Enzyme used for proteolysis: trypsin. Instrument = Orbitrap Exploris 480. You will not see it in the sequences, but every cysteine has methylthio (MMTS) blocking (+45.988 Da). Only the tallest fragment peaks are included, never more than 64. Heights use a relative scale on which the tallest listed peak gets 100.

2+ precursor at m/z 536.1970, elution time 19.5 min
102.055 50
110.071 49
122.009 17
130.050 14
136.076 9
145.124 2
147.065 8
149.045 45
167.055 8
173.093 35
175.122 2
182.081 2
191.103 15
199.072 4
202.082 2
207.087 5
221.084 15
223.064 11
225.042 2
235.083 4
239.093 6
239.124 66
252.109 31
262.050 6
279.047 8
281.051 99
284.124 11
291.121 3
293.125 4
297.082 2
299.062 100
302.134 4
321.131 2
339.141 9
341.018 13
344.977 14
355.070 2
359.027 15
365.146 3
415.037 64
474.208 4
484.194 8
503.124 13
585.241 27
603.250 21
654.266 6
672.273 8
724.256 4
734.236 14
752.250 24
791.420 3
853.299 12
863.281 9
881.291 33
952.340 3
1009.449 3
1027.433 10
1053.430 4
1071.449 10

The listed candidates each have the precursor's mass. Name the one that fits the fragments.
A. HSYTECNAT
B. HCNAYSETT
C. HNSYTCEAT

Select C (HNSYTCEAT).

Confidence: 99%
Assigned peaks:
  102.055 y1-H2O+
  110.071 imm. H
  136.076 imm. Y
  173.093 y2-H2O+
  191.103 y2+
  235.083 b2-NH3+
  252.109 b2+
  293.125 b5-H2O++
  302.134 y3-H2O+
  321.131 b3-H2O+
  339.141 b3+
  365.146 int NSY
  484.194 b4-H2O+
  585.241 b5-H2O+
  603.250 b5+
  724.256 a6+
  734.236 b6-H2O+
  752.250 b6+
  853.299 a7+
  863.281 b7-H2O+
  881.291 b7+